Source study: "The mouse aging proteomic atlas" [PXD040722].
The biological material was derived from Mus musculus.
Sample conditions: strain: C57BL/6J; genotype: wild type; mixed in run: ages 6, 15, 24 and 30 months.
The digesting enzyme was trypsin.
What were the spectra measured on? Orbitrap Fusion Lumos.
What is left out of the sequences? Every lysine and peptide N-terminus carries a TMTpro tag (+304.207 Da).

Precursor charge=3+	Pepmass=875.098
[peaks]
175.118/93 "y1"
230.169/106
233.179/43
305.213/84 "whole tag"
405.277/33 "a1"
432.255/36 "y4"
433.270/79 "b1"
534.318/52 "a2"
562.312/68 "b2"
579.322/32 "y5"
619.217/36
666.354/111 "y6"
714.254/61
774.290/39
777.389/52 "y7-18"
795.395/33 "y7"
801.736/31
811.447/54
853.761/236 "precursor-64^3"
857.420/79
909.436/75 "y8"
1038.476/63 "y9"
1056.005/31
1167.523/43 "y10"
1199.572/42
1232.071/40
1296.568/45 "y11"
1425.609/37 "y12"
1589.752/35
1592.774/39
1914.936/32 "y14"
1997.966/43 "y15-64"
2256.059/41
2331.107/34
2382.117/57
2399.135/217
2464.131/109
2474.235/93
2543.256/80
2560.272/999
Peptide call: QEM(ox)GKEEEENESFGLSR
Assignment confidence: confident, 99%
Modifications: oxidation on M3
Calculated mass: 2622.2729 Da
Share of listed intensity explained: 35%
Cleavages seen: 13 of 16
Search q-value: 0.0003
From protein: Nexilin (Nexn, Q7TPW1)
Organism: Mus musculus